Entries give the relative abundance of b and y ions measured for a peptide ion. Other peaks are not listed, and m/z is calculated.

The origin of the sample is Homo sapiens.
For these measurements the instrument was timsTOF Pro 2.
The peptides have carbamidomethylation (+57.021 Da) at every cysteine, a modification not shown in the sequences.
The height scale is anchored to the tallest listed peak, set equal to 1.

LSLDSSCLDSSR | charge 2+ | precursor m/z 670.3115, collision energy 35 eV
201.1234  0.68 (b_2)
314.2074  0.65 (b_3)
349.1830  0.56 (y_3)
429.2344  0.37 (b_4)
464.2100  0.32 (y_4)
516.2664  0.61 (b_5)
577.2940  1.00 (y_5)
737.3246  0.65 (y_6)
763.3291  0.37 (b_7)
824.3567  0.55 (y_7)
911.3887  0.52 (y_8)
1026.4156  0.41 (y_9)
1139.4998  0.54 (y_10)

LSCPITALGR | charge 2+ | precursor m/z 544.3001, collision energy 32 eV
361.1540  0.26 (b_3)
416.2616  0.87 (y_4)
517.3093  0.70 (y_5)
630.3933  0.47 (y_6)
727.4461  0.89 (y_7)
887.4767  0.77 (y_8)
974.5088  1.00 (y_9)

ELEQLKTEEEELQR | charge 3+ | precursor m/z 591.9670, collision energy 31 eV
243.1339  0.30 (b_2)
303.1775  1.00 (y_2)
416.2616  0.61 (y_3)
466.7196  0.41 (y_7++)
500.2351  0.15 (b_4)
517.2435  0.37 (y_8++)
545.3042  0.55 (y_4)
550.7772  0.34 (b_9++)
581.2910  0.27 (y_9++)
613.3192  0.24 (b_5)
637.8329  0.74 (y_10++)
674.3468  0.78 (y_5)
701.8622  0.23 (y_11++)
741.4141  0.34 (b_6)
766.3835  0.69 (y_12++)
803.3893  0.36 (y_6)
822.9256  0.37 (y_13++)
842.4618  0.13 (b_7)
932.4319  0.19 (y_7)
1033.4796  0.34 (y_8)
1100.5470  0.13 (b_9)
1161.5746  0.22 (y_9)
1274.6587  0.12 (y_10)

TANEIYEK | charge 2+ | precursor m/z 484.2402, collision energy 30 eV
276.1554  0.76 (y_2)
287.1350  0.59 (b_3)
416.1776  0.38 (b_4)
439.2187  1.00 (y_3)
552.3028  0.41 (y_4)
681.3454  0.45 (y_5)
692.3250  0.43 (b_6)
795.3883  0.54 (y_6)
821.3676  0.39 (b_7)
866.4254  0.38 (y_7)

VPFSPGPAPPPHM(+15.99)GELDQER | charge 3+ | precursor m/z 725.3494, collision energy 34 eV
431.2289  0.47 (b_4)
432.2201  0.48 (y_3)
497.2189  0.78 (y_8++)
547.2471  0.76 (y_4)
585.3031  0.60 (b_6)
660.3311  0.53 (y_5)
662.8011  0.58 (y_11++)
664.8264  0.72 (b_13++)
693.3372  0.61 (b_14++)
711.3275  1.00 (y_12++)
753.3930  0.32 (b_8)
757.8585  0.42 (b_15++)
795.3725  0.34 (y_14++)
823.8832  0.42 (y_15++)
846.3952  0.39 (y_7)
871.9140  0.56 (b_17++)
872.4096  0.96 (y_16++)
915.9256  0.38 (y_17++)
989.4598  0.65 (y_18++)
993.4306  0.25 (y_8)
1000.4645  0.35 (b_19++)
1130.4895  0.39 (y_9)
1421.6478  0.13 (y_12)